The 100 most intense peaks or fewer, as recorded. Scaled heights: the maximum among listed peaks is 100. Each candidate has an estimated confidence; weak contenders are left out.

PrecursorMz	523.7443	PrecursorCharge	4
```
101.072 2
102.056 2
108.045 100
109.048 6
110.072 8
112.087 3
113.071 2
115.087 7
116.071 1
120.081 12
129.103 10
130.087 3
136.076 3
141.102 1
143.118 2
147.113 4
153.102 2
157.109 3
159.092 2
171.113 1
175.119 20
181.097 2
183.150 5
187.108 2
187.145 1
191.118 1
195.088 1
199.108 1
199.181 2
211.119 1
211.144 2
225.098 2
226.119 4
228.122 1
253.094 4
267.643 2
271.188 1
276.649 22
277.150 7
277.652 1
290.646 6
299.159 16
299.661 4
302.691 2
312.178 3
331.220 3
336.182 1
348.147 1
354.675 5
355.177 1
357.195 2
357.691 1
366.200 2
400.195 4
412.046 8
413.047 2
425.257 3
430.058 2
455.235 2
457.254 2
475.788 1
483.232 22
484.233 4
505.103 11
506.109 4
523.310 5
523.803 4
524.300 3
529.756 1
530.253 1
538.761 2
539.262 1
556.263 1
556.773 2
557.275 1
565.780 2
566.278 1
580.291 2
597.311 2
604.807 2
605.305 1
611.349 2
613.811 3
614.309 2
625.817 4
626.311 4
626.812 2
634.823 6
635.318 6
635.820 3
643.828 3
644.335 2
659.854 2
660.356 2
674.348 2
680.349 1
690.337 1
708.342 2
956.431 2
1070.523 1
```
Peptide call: ARDGT[+79.9663]PQPLTEDERDRR - almost certain, 98%
Elemental formula: C80H135N30O34P | Monoisotopic mass: 2090.9495 Da | Precursor error: -0.7 ppm | Intensity explained: 25% | Bonds covered: 6 of 16 | Residues whose order the peaks leave open: A1-G4, T5-Q7, P8-L9, T10-D12, E13-D15
Identified fragments: 483.232 b5-H3PO4, 175.119 y1, 290.646 b6-H3PO4(2+), 634.823 y10-H2O(2+), 635.318 y10-H2O(2+) M+1, 354.675 b7-H3PO4(2+), 484.233 b5-H3PO4 M+1, 400.195 b4, 643.828 y10(2+), 331.220 y2, 112.087 R-NH3 immonium, 635.820 y10-H2O(2+) M+2, 157.109 y1-H2O, 708.342 b7-H3PO4, 357.195 y5-H2O(2+), 366.200 y5(2+), 580.291 b6-H3PO4, 644.335 y10(2+) M+1, 101.072 Q immonium, 538.761 y8(2+), 102.056 E immonium, 529.756 y8-H2O(2+), 355.177 b7-H3PO4(2+) M+1, 211.119 b2-NH3, 557.275 int(ERDR), 530.253 y8-H2O(2+) M+1, 539.262 y8(2+) M+1, 556.263 int(PLTED), 357.691 y5-NH3(2+)

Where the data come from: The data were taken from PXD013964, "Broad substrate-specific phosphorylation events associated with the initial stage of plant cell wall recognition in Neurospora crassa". Sample from Neurospora crassa. Sample conditions: strain: FGSC 2489; genotype: wild type; medium: Vogel's salts, pre-grown on 2% sucrose; treatment: glucomannodextrins; dose: 2 mM; time: 2 minute; extract: IMAC phosphopeptide enrichment. Acquired on Q Exactive.